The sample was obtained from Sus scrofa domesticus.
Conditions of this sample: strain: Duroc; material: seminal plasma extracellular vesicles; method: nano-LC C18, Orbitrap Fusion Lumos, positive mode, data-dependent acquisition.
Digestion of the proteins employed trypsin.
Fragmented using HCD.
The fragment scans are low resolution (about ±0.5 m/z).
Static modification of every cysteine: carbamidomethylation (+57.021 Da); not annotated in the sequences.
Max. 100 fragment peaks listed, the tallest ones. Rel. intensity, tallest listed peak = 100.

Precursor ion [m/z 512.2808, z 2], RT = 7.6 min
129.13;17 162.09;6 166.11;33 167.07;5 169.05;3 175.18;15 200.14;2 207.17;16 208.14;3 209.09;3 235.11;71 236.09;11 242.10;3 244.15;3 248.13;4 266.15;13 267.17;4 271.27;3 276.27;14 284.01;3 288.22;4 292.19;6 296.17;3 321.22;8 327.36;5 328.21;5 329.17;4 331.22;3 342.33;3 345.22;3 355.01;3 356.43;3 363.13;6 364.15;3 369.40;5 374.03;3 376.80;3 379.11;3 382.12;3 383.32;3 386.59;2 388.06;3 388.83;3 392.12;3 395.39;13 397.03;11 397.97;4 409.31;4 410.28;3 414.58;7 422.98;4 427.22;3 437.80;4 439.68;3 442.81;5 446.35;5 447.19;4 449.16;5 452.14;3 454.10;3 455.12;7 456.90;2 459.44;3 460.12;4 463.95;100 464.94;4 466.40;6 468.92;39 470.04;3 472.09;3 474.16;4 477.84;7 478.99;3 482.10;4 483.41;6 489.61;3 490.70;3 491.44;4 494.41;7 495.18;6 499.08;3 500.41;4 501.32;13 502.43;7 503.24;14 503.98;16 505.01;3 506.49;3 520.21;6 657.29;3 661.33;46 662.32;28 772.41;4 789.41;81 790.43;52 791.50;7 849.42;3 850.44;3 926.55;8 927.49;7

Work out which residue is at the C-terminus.
Arginine (R).

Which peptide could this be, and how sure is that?
#1 PHKCGGVLR, almost certain

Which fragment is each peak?
y1 (175.18), a2 (207.17), b2 (235.11), y2 (288.22), b3-H2O (345.22), b3 (363.13), y7²⁺ (395.39), y4-NH3 (427.22), y8²⁺ (463.95), y5 (501.32), p-H2O²⁺ (503.24), y6 (661.33), y7-NH3 (772.41), y7 (789.41), y7+i (790.43), b8 (849.42), y8 (926.55)

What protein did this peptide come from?
Carbohydrate-binding protein AQN-1 (P26322), residues 6 to 14; number of other genes with the same peptide: 5.

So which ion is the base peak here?
At m/z 463.95: y8²⁺, corresponding to the last 8 residues (HKCGGVLR), charge 2+.